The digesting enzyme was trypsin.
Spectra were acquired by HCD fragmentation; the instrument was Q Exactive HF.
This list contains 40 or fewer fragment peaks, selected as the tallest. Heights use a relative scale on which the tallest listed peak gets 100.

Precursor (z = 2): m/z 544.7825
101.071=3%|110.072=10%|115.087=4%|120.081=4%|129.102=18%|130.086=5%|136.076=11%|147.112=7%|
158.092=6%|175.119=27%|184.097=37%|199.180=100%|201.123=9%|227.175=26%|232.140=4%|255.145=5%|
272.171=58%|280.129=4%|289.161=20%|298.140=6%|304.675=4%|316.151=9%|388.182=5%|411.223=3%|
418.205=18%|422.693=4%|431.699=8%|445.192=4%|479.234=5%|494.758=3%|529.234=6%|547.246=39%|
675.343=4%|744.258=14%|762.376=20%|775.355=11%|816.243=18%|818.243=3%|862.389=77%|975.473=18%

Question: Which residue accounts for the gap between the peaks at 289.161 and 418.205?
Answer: Between the peaks lies a gap of 129.044, matching glutamate (E), for which the residue mass is 129.043.

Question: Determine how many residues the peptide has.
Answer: A total of 9 residues.

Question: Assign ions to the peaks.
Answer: y1+ (175.119) | y2+ (232.140) | y3+ (289.161) | y4+ (418.205) | y5+ (547.246) | y6+ (775.355) | y6++ (388.182) | y7+ (862.389) | y7++ (431.699) | y8+ (975.473) | b2+ (227.175) | y1-NH3+ (158.092) | y5-H2O+ (529.234) | y7-H2O++ (422.693) | y8-H2O++ (479.234) | a2+ (199.180) | int. LS (201.123) | int. SK[Succinyl]-H2O (298.140) | int. SK[Succinyl] (316.151) | int. SK[Succinyl]E (445.192)

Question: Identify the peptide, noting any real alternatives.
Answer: ILSK[Succinyl]EEGGR
Assignment confidence: good
Could also be: -

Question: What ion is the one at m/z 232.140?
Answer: Assignment for m/z 232.140: y2+, i.e. the last 2 residues (GR), charge 1+.

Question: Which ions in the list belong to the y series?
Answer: y1, y2, y3, y4, y5, y6, y7 and y8.

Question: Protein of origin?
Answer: Elongation factor Tu, mitochondrial (Tufm, Q8BFR5), residues 358 to 366.